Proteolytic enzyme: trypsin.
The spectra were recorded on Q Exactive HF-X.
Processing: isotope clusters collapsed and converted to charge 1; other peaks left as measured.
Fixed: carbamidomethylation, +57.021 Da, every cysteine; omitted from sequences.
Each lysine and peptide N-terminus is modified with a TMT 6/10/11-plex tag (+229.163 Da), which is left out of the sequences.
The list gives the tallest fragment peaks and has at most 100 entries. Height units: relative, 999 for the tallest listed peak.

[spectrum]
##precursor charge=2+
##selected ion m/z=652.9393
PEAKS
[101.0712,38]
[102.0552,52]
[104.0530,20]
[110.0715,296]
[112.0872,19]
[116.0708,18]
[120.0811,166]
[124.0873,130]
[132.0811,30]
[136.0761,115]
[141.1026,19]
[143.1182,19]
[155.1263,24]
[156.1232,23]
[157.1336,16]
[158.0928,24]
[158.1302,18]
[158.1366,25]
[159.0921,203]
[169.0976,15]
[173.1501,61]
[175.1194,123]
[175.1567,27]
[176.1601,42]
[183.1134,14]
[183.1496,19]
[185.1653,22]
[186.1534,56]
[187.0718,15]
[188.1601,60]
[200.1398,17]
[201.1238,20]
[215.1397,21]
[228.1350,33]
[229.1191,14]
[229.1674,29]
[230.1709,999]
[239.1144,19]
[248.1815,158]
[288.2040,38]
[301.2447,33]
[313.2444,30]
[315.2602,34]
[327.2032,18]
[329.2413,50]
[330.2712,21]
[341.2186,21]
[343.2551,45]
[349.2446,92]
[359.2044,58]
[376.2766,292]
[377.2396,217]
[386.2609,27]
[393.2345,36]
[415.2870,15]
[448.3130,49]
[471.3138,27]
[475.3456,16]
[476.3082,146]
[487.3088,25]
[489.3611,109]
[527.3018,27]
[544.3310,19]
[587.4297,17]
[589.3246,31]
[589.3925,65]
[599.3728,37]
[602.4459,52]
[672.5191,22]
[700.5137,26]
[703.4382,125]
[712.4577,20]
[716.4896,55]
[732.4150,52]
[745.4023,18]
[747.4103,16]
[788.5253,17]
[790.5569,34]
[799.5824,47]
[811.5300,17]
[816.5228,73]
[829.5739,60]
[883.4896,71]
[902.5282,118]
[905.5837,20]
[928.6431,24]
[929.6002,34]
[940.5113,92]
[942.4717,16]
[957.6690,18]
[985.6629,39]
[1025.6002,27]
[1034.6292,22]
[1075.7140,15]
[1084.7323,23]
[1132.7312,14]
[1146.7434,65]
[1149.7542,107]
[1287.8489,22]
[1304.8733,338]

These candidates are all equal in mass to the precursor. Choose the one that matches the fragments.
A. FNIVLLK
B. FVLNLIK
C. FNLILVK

Final answer: B, FVLNLIK. Matching the b and y ions to the spectrum gives 8 for A, 13 for B and 5 for C.

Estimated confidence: confident
Peak annotations:
120.08 → F immonium
230.17 → intact tag
327.20 → int(VLN)
341.22 → int(LNL)
349.24 → a1
376.28 → y1
377.24 → b1
415.29 → y5++
448.31 → a2
476.31 → b2
489.36 → y2
589.39 → b3
602.45 → y3
703.44 → b4
716.49 → y4
788.53 → a5
816.52 → b5
829.57 → y5
928.64 → y6
929.60 → b6
1304.87 → precursor